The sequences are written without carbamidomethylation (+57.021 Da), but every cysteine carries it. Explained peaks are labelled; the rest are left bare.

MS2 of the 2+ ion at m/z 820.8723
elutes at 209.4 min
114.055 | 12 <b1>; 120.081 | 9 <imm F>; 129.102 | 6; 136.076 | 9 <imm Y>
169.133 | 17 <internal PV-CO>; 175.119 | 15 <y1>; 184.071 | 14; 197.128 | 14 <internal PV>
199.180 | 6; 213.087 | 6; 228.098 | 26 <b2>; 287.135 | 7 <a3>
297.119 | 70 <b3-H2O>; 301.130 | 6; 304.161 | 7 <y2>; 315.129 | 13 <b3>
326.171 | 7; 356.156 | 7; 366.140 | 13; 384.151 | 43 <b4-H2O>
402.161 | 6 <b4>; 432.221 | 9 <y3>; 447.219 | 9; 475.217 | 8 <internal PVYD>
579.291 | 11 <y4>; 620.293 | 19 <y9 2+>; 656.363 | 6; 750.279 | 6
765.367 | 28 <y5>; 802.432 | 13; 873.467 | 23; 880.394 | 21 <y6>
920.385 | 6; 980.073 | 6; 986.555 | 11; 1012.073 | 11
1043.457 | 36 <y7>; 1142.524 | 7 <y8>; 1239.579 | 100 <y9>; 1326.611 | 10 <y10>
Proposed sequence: [Acetyl]-ANSSPVYDWFQER
Posterior probability: 0.99
Alternative assignments: -
Formula: C74H101N19O24 | Calculated monoisotopic mass: 1639.7267 Da

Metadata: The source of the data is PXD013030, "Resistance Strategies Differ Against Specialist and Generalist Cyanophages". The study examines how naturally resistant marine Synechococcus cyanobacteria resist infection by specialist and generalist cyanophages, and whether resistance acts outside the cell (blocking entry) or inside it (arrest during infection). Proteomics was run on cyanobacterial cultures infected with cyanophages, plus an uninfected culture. Experimental condition: organism: Synechococcus; treatment: cyanophage infection. The digesting enzyme was trypsin. These are HCD spectra acquired on Q Exactive.